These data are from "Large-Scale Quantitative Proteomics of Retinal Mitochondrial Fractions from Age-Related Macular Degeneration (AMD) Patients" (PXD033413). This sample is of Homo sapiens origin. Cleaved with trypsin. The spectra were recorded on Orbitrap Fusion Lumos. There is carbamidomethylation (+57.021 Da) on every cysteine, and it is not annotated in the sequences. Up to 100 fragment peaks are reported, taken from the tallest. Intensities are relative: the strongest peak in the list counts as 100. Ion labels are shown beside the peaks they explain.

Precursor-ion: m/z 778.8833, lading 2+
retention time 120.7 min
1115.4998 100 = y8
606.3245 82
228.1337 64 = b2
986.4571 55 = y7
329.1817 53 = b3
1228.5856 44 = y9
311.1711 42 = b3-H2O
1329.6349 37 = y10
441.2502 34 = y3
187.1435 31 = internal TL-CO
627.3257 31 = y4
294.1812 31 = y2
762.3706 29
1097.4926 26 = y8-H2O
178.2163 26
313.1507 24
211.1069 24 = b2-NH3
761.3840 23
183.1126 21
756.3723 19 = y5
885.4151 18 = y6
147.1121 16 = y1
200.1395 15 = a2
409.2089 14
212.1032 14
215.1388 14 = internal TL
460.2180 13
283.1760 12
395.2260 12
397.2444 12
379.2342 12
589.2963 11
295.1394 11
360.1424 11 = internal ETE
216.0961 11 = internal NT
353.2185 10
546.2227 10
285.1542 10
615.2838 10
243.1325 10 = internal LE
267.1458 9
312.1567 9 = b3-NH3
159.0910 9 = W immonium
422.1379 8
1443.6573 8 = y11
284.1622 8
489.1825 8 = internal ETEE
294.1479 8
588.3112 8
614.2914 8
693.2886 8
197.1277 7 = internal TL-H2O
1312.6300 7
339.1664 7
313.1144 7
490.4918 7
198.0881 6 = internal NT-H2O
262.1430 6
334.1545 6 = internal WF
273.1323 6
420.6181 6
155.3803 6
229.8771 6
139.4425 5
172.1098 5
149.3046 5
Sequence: LNTLETEEWFFK
Certainty: 99%
Other candidates: none
PTMs: none | Share of listed intensity explained: 60% | Bonds covered: 11 of 11 | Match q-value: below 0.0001 | Protein match: Tyrosine-protein kinase Lyn (LYN, P07948)